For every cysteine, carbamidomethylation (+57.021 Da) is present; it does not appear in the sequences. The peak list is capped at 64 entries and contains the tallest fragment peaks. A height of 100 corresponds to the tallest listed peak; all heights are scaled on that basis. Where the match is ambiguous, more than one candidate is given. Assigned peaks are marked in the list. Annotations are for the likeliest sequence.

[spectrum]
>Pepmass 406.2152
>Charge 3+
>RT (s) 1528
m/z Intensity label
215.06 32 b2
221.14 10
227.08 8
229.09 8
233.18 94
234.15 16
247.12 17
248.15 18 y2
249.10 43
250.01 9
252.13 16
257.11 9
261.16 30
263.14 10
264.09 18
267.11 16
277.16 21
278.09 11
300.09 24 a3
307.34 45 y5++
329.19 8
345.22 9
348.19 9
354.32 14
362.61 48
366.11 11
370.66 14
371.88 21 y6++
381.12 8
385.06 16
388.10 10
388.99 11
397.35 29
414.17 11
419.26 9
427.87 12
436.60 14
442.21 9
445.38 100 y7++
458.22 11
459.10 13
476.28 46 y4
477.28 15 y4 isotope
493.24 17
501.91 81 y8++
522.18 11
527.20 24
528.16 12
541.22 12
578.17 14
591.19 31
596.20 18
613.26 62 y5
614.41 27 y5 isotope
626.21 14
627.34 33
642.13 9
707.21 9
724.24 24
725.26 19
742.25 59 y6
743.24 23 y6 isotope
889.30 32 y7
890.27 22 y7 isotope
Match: TILFEHNNTK
Estimated confidence: secure
Close rivals: none found
Modifications: none
Elemental formula: C54H85N15O17
Precursor mass error: -0.8 ppm
Intensity explained: 42%
Bond coverage: 6 of 9
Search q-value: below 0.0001
Organism: Bacillus subtilis
Measured neutral mass: 1215.624 Da
Residues the ladder does not order: T1-I2, T9-K10

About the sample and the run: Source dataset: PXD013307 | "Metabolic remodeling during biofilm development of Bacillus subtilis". Taxon: Bacillus subtilis subsp. subtilis NCIB 3610 = ATCC 6051 = DSM 10. Conditions of this sample: strain: NCIB 3610; material: pellicle biofilm cells; time: 32 h. Proteolytic enzyme: trypsin. Tandem mass spectra were obtained by HCD. MS2 resolution: low (0.5 m/z tolerance).